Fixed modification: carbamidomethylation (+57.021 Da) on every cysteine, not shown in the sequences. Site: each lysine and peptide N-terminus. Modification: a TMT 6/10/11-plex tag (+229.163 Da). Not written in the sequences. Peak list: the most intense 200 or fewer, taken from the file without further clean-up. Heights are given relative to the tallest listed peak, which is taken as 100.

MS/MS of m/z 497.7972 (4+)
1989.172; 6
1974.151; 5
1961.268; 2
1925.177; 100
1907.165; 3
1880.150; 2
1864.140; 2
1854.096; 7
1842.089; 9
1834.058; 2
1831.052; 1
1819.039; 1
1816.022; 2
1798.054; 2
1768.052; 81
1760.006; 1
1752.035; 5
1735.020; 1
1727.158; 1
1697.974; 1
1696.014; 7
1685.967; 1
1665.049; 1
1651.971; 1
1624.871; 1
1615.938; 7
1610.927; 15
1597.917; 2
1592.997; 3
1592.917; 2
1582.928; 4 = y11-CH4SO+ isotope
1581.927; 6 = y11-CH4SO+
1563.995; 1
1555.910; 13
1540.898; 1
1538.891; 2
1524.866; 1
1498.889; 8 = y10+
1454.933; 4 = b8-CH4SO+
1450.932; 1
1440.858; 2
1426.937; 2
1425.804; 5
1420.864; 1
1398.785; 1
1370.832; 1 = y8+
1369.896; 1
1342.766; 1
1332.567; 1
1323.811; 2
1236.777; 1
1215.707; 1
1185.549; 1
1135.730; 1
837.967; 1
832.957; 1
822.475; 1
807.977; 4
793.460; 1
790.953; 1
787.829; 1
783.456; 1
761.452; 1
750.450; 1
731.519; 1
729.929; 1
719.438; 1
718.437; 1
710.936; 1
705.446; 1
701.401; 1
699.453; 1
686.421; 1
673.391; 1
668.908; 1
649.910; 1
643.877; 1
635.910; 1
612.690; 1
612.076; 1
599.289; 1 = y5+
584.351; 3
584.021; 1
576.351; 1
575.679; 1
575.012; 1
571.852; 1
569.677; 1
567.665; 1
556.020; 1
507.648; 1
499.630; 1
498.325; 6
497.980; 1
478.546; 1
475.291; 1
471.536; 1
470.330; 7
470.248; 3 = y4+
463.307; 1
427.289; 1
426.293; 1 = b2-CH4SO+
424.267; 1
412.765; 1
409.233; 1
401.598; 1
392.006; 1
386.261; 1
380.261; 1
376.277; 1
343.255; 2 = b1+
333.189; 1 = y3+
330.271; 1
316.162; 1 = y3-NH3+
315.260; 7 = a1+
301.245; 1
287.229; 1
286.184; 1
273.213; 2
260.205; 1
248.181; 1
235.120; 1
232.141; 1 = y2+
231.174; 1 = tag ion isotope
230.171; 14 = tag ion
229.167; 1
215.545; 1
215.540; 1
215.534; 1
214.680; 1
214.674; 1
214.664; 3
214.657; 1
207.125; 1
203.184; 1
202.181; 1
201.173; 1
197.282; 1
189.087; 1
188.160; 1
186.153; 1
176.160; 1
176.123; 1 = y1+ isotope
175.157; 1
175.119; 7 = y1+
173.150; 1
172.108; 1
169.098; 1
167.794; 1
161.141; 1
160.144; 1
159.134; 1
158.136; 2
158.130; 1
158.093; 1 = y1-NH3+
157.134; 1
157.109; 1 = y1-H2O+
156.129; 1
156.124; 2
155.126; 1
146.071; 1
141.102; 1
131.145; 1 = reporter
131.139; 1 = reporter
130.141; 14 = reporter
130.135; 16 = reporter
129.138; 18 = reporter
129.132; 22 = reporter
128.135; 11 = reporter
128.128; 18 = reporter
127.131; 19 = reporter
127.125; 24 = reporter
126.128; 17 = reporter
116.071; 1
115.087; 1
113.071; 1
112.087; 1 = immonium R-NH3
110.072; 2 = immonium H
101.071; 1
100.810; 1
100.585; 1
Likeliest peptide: LM[+15.9949]GAGKKEHTGR
Confidence in the match: fairly confident, 90%
Modified residues: oxidation on M2 | Molecular formula: C77[13C]12H153N22[15N]3O23S | Calculated mass: 1987.1605 Da | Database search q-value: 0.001 | Protein: Small acidic protein (SMAP, O00193) | Taxon: Homo sapiens | Order not shown by the fragments: G3-A4, G5-K7

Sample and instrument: The biological source of the sample is Homo sapiens. The sample: strain: iPSC line with NKX2-1 GFP and SFTPC tdTomato reporters; material: iPSC-derived alveolar epithelial type 2 cells; genotype: doxycycline-inducible KRAS G12D in AAVS1; extract: whole proteome; tmt mix: doxycycline vs vehicle. Proteolysis: trypsin. MS/MS acquired on Q Exactive HF-X. Note that fragments of known charge are reported as if singly charged.